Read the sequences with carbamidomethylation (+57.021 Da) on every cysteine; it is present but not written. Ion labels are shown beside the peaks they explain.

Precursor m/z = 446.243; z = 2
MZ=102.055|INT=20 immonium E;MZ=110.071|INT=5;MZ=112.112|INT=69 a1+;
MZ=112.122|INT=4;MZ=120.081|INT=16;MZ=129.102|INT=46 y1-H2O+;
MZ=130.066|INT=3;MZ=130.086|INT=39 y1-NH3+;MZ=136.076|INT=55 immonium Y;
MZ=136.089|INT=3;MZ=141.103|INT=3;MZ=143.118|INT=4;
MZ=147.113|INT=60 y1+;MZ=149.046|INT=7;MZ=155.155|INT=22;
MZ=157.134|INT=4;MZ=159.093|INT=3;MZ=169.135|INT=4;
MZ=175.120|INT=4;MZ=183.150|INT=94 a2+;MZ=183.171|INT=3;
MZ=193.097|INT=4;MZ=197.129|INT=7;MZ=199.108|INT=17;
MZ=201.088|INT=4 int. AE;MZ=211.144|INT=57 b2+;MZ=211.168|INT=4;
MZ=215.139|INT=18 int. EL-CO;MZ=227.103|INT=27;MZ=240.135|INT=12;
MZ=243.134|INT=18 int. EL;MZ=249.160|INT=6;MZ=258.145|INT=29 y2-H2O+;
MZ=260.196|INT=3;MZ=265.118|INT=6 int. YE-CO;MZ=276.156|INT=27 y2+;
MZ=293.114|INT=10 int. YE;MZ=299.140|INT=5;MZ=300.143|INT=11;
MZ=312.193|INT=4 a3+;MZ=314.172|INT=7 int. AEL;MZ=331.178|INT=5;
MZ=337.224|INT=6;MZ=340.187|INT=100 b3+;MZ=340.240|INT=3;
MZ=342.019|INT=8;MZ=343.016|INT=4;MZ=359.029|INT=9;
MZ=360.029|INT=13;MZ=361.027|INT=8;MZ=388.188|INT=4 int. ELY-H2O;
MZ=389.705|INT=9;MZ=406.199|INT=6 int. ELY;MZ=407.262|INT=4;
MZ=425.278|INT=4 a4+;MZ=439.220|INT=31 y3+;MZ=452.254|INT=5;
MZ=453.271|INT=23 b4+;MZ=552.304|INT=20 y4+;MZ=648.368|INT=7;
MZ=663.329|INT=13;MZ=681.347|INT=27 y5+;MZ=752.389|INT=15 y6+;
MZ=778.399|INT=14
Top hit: (+26.02)-IAELYEK
Confidence: 85%
Other possibilities: none in contention
Intensity explained: 73% | Bond coverage: 6 of 6 | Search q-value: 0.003 | Order not fixed by the main ion series: none

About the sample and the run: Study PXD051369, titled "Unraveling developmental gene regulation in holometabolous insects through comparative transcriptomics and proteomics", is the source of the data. This sample is of Bombyx mori origin. Conditions of this sample: material: whole animal; time: egg, freshly laid (white); stage: egg. Protein cleavage by trypsin. The mass spectrometer used was Orbitrap Exploris 480, with HCD as the fragmentation method.